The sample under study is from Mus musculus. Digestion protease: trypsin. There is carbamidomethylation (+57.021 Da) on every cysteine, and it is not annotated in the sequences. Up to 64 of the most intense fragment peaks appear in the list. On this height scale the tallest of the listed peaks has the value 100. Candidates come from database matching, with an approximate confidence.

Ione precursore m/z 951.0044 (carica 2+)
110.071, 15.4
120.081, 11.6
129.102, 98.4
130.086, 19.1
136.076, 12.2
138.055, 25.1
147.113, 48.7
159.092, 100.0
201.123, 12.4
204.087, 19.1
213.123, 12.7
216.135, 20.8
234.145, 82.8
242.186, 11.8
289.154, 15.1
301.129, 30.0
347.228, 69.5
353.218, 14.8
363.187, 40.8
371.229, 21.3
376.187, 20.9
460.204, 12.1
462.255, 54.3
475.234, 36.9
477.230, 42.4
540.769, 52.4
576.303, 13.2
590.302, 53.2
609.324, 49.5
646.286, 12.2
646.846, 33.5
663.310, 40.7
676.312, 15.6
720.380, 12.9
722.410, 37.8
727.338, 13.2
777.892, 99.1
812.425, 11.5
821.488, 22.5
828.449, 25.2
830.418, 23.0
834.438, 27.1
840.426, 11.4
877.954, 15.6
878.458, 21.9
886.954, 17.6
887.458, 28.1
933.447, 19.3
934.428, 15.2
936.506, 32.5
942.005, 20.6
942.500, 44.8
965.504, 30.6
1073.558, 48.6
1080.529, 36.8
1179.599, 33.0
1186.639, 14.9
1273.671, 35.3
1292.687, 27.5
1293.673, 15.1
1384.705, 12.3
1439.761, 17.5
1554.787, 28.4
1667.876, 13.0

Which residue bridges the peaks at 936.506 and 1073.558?
Measured gap 137.052 versus residue mass 137.059: a match to histidine (H).

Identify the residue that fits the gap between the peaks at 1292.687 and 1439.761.
Observed difference: 147.074. Matching residue: phenylalanine (F). Residue mass: 147.068.

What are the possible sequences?
KLEEQSLHDVLFDLSK
Probability correct: 99%
Next best: -

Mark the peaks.
110.071 [immonium H] | 120.081 [immonium F] | 129.102 [y1-H2O] | 130.086 [y1-NH3] | 147.113 [y1] | 201.123 [internal-SL] | 216.135 [y2-H2O] | 234.145 [y2] | 242.186 [b2] | 347.228 [y3] | 353.218 [b3-H2O] | 371.229 [b3] | 376.187 [internal-LFD] | 462.255 [y4] | 540.769 [b9(2+)] | 590.302 [b10(2+)] | 609.324 [y5] | 646.846 [b11(2+)] | 720.380 [b12(2+)] | 722.410 [y6] | 777.892 [b13(2+)] | 821.488 [y7] | 828.449 [b7] | 830.418 [y14(2+)] | 834.438 [b14(2+)] | 877.954 [b15(2+)] | 878.458 [b15(2+) 13C] | 886.954 [y15(2+)] | 887.458 [y15(2+) 13C] | 936.506 [y8] | 942.005 [precursor-H2O(2+)] | 942.500 [precursor-NH3(2+)] | 965.504 [b8] | 1073.558 [y9] | 1080.529 [b9] | 1179.599 [b10] | 1186.639 [y10] | 1273.671 [y11] | 1292.687 [b11] | 1384.705 [y12-NH3] | 1439.761 [b12] | 1554.787 [b13] | 1667.876 [b14]